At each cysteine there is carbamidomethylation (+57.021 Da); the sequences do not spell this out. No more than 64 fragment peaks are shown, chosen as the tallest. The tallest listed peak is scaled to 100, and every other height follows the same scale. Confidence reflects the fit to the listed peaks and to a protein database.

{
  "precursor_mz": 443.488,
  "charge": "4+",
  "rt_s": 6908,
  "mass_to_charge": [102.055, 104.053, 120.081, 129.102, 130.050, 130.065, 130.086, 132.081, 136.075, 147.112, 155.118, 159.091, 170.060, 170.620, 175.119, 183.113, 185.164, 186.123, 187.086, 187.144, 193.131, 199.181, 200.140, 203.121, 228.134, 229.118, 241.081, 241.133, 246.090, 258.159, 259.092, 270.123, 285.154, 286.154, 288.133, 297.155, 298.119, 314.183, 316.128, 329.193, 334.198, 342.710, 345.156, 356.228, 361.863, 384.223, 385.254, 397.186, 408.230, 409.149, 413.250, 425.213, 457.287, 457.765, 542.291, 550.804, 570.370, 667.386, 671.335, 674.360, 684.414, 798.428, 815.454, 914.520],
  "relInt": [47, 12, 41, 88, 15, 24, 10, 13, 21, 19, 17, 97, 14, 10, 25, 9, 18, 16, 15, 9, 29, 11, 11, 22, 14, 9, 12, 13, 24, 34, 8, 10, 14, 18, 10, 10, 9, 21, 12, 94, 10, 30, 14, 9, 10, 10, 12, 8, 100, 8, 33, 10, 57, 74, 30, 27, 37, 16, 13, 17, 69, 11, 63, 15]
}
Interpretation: GKGAVEEWVMNIKPGR (confidence 98%)
PTMs: none
Theoretical neutral mass: 1769.9247 Da
Explained intensity: 69%
Cleavages seen: 12 of 15
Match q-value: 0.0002
Observed mass: 1769.923 Da
Order not shown by the fragments: G1-K2, G3-A4, P14-G15
Annotation:
175.12	y1+
329.19	y3+
457.29	y4+
570.37	y5+
684.41	y6+
342.71	y6++
815.45	y7+
408.23	y7++
914.52	y8+
457.77	y8++
550.80	y9++
186.12	b2+
314.18	b4+
413.25	b5+
542.29	b6+
671.34	b7+
667.39	y6-NH3+
334.20	y6-NH3++
798.43	y7-NH3+
297.16	b4-NH3+
385.25	a5+
200.14	internal NI-CO
228.13	internal NI
229.12	internal VE
241.08	internal EE-H2O
246.09	internal MN
258.16	internal WV-CO
259.09	internal EE
286.15	internal WV
288.13	internal EW-CO
298.12	internal EW-H2O
316.13	internal EW
345.16	internal VMN
356.23	internal NIK
102.06	immonium E
104.05	immonium M
159.09	immonium W

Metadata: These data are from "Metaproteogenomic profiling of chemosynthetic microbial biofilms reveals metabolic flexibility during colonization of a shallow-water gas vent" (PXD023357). Enzyme: trypsin.